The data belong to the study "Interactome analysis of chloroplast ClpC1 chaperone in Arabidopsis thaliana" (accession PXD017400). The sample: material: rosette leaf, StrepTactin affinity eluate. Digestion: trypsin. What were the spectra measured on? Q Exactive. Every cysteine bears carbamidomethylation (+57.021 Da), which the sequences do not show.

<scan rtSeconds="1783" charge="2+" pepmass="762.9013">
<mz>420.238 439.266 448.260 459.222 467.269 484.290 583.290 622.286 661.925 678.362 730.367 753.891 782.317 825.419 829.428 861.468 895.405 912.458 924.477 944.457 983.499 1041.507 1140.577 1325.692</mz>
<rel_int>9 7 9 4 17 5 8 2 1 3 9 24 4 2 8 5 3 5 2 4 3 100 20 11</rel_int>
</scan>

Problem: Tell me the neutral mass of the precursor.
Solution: The m/z less the proton mass (1.00728), all multiplied by 2, is 1523.788 Da.

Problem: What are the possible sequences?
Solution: QAGKVPDVFYCLK (0.99)

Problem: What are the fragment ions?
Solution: 459.222 (int(PDVF)), 484.290 (b5), 583.290 (y4), 622.286 (int(PDVFY)), 678.362 (b7-H2O), 753.891 (parent-H2O^2), 782.317 (int(PDVFYC)), 829.428 (y6), 944.457 (y7), 1041.507 (y8), 1140.577 (y9), 1325.692 (y11)

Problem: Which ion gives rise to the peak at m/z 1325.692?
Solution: Identity of m/z 1325.692: y11 - the last 11 residues (GKVPDVFYCLK), charge 1+.

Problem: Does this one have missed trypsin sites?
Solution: Uncut after K4; total 1.

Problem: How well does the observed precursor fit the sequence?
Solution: The calculated value is m/z 762.8976, and the resulting error is +4.9 ppm.